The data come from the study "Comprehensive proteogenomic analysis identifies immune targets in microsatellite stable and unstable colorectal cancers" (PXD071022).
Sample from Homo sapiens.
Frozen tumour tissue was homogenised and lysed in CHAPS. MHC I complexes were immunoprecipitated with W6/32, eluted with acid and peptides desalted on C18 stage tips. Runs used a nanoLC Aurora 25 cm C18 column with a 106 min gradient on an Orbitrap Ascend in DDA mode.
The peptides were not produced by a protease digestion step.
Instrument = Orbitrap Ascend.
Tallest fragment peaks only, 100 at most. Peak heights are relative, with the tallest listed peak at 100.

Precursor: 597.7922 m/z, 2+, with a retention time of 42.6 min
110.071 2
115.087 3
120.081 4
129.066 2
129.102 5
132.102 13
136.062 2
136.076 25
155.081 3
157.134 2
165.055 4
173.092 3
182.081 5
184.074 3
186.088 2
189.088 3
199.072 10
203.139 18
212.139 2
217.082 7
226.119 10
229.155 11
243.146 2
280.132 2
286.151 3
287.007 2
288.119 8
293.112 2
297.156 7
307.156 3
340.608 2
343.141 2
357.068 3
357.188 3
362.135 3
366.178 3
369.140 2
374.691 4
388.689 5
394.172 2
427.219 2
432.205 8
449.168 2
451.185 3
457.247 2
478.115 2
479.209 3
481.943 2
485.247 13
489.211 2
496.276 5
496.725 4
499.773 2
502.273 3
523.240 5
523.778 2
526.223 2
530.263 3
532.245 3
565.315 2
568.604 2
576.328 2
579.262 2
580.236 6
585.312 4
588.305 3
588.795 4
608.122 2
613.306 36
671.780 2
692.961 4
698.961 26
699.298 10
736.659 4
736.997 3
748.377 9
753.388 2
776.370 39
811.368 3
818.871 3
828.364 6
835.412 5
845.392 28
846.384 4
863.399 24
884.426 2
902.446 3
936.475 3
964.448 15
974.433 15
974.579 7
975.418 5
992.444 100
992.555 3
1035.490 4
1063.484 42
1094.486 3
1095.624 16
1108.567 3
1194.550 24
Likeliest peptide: REAQQYSEAL (prob. 0.99)
PTMs: none | Formula: C50H79N15O19 | Calculated mass: 1193.5677 Da | Error: +1.8 ppm | Explained intensity: 62% | Source protein: Golgi-associated plant pathogenesis-related protein 1 (GLIPR2, Q9H4G4) | Residues: 37-46 | Observed mass: 1193.570 Da | Order taken from the database: R1-E2
Fragment assignments:
992.444	b8
1063.484	b9
776.370	b6
613.306	b5
845.392	b7-H2O
136.076	imm Y
863.399	b7
203.139	y2
964.448	a8
974.433	b8-H2O
485.247	b4
132.102	y1
199.072	internal SE-H2O
748.377	a6
432.205	b7++
288.119	internal SEA
217.082	internal SE
835.412	a7
388.689	b6++
523.240	b9-H2O++
975.418	b8-NH3
585.312	a5
1035.490	a9
496.725	b8++
189.088	internal SE-CO
307.156	b5++
357.188	b3
451.185	internal YSEA
286.151	b2
532.245	b9++